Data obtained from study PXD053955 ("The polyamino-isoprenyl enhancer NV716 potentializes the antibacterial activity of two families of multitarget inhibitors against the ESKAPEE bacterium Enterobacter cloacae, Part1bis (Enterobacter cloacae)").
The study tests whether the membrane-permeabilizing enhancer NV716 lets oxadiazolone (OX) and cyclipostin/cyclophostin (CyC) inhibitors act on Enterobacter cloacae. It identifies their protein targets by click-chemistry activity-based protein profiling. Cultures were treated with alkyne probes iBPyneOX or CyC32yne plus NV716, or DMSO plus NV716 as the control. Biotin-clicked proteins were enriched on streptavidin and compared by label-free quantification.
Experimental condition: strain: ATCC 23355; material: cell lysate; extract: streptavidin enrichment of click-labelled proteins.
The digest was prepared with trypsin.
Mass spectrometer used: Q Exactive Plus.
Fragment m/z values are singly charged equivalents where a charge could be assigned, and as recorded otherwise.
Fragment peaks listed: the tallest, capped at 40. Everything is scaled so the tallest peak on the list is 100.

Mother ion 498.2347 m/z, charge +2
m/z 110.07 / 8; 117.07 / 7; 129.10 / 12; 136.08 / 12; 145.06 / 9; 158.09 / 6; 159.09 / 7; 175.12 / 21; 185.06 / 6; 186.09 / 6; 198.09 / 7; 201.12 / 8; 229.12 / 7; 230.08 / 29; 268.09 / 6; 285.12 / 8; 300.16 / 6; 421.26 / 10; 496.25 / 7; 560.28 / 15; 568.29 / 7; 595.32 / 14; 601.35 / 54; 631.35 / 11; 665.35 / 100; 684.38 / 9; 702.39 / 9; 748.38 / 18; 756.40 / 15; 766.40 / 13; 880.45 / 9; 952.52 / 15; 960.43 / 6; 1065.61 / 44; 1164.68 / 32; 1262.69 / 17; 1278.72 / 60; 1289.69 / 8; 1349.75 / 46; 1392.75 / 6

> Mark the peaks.
  175.12 y1+
  421.26 y3+
  568.29 y4+
  665.35 y5+
  230.08 b2+
  158.09 y1-NH3+
  601.35 y5-CH4SO+
  702.39 y6-CH4SO+
  748.38 y6-H2O+

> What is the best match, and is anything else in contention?
DNTPM(ox)FVR, 99%

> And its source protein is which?
Glyceraldehyde-3-phosphate dehydrogenase (gapA, A0A144BID5), residues 125 to 132 (shared; other genes: 2).

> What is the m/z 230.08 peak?
The annotation at m/z 230.08 is b2+, which stands for the first 2 residues (DN), charge 1+.

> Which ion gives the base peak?
m/z 665.35 is assigned as y5+, that is, the last 5 residues (PMFVR), charge 1+.